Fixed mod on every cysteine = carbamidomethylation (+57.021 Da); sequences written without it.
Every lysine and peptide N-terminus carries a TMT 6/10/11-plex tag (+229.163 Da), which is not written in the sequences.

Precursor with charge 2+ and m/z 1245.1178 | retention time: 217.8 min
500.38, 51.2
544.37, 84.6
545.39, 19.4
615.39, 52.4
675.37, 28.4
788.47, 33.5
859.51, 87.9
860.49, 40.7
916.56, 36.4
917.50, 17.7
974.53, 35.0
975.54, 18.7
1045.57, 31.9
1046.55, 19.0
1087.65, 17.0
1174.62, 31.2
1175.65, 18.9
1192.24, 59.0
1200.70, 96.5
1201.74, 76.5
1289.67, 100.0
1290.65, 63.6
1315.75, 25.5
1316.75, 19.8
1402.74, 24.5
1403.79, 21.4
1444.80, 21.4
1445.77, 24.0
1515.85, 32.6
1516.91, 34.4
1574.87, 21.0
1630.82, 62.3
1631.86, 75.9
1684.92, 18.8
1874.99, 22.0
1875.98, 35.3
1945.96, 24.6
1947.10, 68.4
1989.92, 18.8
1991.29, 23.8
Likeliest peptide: AQDMLQEEDLIDEDDILVR
Estimated probability: 99%
Calculated mass: 2488.2206 Da
Error: +0.2 ppm
Matched intensity: 87%
Bond coverage: 12 of 18
Measured neutral mass: 2488.221 Da
Stretches of unproven order: A1-D3, E13-D14, I16-R19
Ions assigned:
1289.67  b9
1200.70  y10
859.51  y7
544.37  b3
1201.74  y10 isotope
1631.86  b12 isotope
1290.65  b9 isotope
1630.82  b12
615.39  y5
500.38  y4
860.49  y7 isotope
916.56  b6
974.53  y8
1516.91  b11 isotope
788.47  b5
1515.85  b11
1045.57  b7
1174.62  b8
675.37  b4
1315.75  y11
1945.96  y16
1402.74  b10
1445.77  y12 isotope
1874.99  b14
1444.80  y12
1403.79  b10 isotope
1316.75  y11 isotope
545.39  b3 isotope
1046.55  b7 isotope
1175.65  b8 isotope
1684.92  y14-NH3
1989.92  b15
975.54  y8 isotope
917.50  b6 isotope
1087.65  y9

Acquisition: Origin (species): Rattus norvegicus. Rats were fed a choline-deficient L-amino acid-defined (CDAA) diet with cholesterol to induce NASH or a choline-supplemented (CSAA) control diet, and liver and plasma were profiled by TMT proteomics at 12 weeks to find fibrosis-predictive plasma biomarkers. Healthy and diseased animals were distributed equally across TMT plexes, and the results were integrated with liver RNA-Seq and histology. Recorded for this sample: strain: Han Wistar (RjHan:WI); time: 12 weeks on diet; diet: CDAA and CSAA animals mixed in one TMT plex. Digest: trypsin. Measured on Orbitrap Fusion Lumos (CID). The fragment scans are low resolution (about ±0.5 m/z).